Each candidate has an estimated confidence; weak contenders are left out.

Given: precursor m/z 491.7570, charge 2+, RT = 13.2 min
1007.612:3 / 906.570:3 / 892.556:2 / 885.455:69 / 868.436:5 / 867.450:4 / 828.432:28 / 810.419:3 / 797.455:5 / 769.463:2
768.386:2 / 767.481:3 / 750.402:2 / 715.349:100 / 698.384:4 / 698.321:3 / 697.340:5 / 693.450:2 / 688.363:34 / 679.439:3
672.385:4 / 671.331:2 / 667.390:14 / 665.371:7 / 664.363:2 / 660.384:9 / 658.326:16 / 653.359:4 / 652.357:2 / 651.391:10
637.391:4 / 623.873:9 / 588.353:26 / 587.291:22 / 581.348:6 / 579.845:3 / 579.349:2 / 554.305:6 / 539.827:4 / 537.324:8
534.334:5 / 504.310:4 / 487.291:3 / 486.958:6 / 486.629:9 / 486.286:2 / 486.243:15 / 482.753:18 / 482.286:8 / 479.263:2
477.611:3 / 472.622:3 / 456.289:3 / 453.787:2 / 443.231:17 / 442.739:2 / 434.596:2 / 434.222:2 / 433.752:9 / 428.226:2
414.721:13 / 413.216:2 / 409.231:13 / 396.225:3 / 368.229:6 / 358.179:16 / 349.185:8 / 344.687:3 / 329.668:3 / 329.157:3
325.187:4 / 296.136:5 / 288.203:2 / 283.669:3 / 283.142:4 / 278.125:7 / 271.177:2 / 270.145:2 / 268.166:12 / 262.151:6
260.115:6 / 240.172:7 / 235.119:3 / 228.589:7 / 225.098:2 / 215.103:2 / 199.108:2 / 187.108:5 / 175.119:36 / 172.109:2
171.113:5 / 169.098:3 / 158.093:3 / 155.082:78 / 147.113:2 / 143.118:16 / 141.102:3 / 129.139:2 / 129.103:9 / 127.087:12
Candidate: PGIGATHSSR
Probability: 0.99
Modifications: none
Molecular formula: C40H67N15O14
Calculated monoisotopic mass: 981.4992 Da
Mass error: +0.3 ppm
Matched intensity: 61%
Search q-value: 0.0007
Stretches of unproven order: none
Peak assignments:
mz,ion
175.119,y1
262.151,y2
349.185,y3
486.243,y4
587.291,y5
658.326,y6
329.668,y6++
715.349,y7
358.179,y7++
828.432,y8
414.721,y8++
885.455,y9
443.231,y9++
155.082,b2
268.166,b3
325.187,b4
396.225,b5
158.093,y1-NH3
697.340,y7-H2O
698.321,y7-NH3
810.419,y8-H2O
867.450,y9-H2O
868.436,y9-NH3
434.222,y9-H2O++
479.263,b6-H2O
127.087,a2
240.172,a3
368.229,a5
482.753,p-H2O++
143.118,int. GI-CO
171.113,int. GI
225.098,int. HS

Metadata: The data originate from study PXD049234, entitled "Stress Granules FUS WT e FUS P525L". organism=Homo sapiens. Proteins were cut into peptides with trypsin. The instrument in this experiment was Orbitrap Exploris 480; ions were fragmented by HCD.